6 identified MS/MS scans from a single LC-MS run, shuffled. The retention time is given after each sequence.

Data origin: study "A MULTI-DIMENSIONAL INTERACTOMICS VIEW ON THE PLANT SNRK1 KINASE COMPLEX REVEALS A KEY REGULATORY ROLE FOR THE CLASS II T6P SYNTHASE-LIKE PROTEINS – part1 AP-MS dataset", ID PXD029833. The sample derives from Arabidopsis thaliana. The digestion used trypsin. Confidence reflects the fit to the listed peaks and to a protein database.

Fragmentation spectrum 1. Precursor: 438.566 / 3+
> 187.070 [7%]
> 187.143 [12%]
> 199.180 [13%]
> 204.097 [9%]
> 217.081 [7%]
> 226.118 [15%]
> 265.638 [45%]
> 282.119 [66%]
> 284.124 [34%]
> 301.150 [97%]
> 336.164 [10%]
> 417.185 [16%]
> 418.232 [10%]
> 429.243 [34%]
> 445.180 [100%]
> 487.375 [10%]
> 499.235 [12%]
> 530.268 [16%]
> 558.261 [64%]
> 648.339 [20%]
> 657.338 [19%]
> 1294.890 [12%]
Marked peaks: 204.097 y2, 301.150 y3, 429.243 y4, 282.119 b3, 445.180 b4, 558.261 b5, 657.338 b6, 187.070 y2-17, 284.124 y3-17, 417.185 a4, 530.268 a5, 226.118 internal-PQ
Peptide: SGHYIVEVKPQG [firm, 99%]
RT: 33.9 min

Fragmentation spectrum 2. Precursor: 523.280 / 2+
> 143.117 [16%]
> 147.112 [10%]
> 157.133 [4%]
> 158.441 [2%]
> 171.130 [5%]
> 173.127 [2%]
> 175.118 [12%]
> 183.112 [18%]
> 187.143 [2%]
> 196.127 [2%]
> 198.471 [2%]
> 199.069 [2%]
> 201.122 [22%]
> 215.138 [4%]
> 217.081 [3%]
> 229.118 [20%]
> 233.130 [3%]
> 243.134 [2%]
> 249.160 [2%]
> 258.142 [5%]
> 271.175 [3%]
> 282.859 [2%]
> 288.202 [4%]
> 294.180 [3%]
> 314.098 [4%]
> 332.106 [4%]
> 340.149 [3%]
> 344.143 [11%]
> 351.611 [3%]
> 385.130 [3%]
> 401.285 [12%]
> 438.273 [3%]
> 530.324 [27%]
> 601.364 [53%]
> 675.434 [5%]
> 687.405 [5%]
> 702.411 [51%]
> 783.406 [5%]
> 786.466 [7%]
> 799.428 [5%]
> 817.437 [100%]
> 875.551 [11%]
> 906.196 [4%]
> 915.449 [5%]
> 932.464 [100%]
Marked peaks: 175.118 y1, 288.202 y2, 401.285 y3, 530.324 y4, 601.364 y5, 702.411 y6, 817.437 y7, 932.464 y8, 229.118 b2, 344.143 b3, 271.175 y2-17, 799.428 y7-18, 201.122 a2, 199.069 internal-DT-18, 215.138 internal-EI-28, 217.081 internal-DT, 243.134 internal-EI, 314.098 internal-DDT-18, 332.106 internal-DDT
Peptide: LDDTAEIIR [firm, 99%]
RT: 37.5 min

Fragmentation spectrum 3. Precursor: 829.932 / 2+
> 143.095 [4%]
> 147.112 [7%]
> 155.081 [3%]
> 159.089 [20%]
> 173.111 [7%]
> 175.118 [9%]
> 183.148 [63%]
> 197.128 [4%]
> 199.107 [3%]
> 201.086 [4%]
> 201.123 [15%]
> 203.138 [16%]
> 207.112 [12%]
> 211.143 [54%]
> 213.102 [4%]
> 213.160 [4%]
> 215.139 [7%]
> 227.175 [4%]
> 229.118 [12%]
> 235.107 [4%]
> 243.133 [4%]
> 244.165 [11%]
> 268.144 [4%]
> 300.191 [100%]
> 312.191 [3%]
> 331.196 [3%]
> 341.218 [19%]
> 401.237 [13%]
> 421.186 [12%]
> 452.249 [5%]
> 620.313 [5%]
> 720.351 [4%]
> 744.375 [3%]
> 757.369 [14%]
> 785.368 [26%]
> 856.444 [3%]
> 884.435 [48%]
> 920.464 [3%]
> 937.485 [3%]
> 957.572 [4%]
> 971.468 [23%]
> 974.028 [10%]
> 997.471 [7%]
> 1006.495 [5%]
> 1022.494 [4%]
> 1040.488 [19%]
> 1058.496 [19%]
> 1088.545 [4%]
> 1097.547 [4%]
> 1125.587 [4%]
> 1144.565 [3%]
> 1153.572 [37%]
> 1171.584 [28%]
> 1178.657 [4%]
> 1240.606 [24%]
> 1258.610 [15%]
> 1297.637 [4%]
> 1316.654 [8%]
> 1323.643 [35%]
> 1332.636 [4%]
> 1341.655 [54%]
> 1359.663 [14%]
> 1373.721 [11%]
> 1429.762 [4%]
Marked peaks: 203.138 y2, 300.191 y3, 401.237 y4, 1125.587 y11, 235.107 b2, 421.186 b3, 785.368 b6, 884.435 b7, 971.468 b8, 1058.496 b9, 1171.584 b10, 1258.610 b11, 1359.663 b12, 1040.488 b9-18, 1153.572 b10-18, 1240.606 b11-18, 1341.655 b12-18, 720.351 b13-17^2, 207.112 a2, 757.369 a6, 856.444 a7, 183.148 internal-PL-28, 199.107 internal-TP, 201.123 internal-SL, 211.143 internal-PL, 312.191 internal-TPL, 159.089 immonium W
Peptide: SFWINHVSSLSTPLA [firm, 99%]
RT: 43.6 min

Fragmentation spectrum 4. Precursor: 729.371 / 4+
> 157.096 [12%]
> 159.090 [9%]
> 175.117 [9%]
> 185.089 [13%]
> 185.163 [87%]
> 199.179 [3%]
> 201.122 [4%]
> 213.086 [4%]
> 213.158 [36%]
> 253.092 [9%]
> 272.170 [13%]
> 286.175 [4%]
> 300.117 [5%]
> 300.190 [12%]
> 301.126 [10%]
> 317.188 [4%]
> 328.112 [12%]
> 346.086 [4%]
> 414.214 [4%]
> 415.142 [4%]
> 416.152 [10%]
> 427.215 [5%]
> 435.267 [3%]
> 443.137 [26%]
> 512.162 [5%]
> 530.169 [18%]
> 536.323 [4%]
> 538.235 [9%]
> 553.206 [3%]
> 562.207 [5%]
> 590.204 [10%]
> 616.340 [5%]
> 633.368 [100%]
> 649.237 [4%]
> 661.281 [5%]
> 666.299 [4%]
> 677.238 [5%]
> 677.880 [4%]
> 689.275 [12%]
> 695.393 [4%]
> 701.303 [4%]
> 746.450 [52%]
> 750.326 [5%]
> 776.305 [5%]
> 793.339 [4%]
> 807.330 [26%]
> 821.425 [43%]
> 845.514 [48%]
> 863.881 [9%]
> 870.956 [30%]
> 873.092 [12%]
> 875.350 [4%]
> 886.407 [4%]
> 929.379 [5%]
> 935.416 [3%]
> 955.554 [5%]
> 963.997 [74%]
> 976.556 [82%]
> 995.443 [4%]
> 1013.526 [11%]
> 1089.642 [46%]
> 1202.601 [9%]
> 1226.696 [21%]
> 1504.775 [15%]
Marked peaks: 175.117 y1, 435.267 y3, 633.368 y5, 317.188 y5^2, 746.450 y6, 845.514 y7, 976.556 y8, 1089.642 y9, 1226.696 y10, 695.393 y11^2, 1504.775 y12, 821.425 y13^2, 870.956 y14^2, 963.997 y15^2, 1013.526 y16^2, 213.158 b2, 300.190 b3, 616.340 y5-17, 185.163 a2, 157.096 internal-SP-28, 185.089 internal-SP, 201.122 internal-IS, 213.086 internal-PD, 253.092 internal-HD, 300.117 internal-SPD, 301.126 internal-YH, 328.112 internal-PDD, 346.086 internal-DDD, 415.142 internal-SPDD, 416.152 internal-HDY, 443.137 internal-PDDD, 538.235 internal-WVHD, 553.206 internal-HDYH, 590.204 internal-PDDDF, 689.275 internal-PDDDFV, 159.090 immonium W
Peptide: VISPDDDFVWVHDYHLMVLPTFLR [firm, 99%]
RT: 45.4 min

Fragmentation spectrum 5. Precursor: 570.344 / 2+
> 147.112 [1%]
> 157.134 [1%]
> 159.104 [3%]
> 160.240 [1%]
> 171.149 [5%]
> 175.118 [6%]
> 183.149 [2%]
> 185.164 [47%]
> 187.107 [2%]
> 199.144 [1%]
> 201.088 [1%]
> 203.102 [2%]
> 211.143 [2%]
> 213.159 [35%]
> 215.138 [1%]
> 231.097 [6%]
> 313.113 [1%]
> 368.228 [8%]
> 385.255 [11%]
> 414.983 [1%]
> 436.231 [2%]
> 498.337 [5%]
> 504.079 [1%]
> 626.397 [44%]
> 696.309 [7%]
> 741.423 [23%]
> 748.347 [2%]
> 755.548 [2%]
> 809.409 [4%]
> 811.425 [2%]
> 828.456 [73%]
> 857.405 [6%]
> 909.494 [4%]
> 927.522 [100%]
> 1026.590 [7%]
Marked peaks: 175.118 y1, 385.255 y3, 498.337 y4, 626.397 y5, 741.423 y6, 828.456 y7, 927.522 y8, 1026.590 y9, 213.159 b2, 368.228 y3-17, 811.425 y7-17, 185.164 a2, 171.149 internal-VV-28, 183.149 internal-LP-28, 187.107 internal-VS, 199.144 internal-VV, 211.143 internal-LP
Peptide: IVVSN(+0.98)QLPLR [firm, 98%]
RT: 40.8 min

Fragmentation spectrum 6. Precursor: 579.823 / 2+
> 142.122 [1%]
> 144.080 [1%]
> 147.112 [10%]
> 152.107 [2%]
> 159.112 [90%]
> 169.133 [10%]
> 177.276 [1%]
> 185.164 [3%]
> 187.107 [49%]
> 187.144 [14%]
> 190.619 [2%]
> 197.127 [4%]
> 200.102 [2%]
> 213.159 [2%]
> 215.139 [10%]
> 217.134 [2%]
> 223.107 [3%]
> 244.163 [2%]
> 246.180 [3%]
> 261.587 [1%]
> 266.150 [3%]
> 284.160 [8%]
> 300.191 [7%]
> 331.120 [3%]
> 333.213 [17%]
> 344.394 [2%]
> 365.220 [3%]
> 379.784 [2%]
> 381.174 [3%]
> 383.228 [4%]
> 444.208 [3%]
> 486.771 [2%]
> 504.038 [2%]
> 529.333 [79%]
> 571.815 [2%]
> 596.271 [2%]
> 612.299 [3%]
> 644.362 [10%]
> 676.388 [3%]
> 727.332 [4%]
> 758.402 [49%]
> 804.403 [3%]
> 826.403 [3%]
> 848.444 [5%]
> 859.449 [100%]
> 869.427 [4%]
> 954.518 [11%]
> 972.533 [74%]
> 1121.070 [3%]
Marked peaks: 147.112 y1, 246.180 y2, 333.213 y3, 529.333 y5, 644.362 y6, 758.402 y7, 859.449 y8, 972.533 y9, 486.771 y9^2, 187.107 b2, 300.191 b3, 954.518 y9-18, 383.228 b4-18, 612.299 b6-18, 159.112 a2, 169.133 internal-PV-28, 185.164 internal-VL-28, 187.144 internal-LT-28, 197.127 internal-PV, 213.159 internal-VL, 215.139 internal-LT, 266.150 internal-PVS-18, 284.160 internal-PVS, 444.208 internal-LTND
Peptide: SVLTNDPVSVK [firm, 99%]
RT: 36.9 min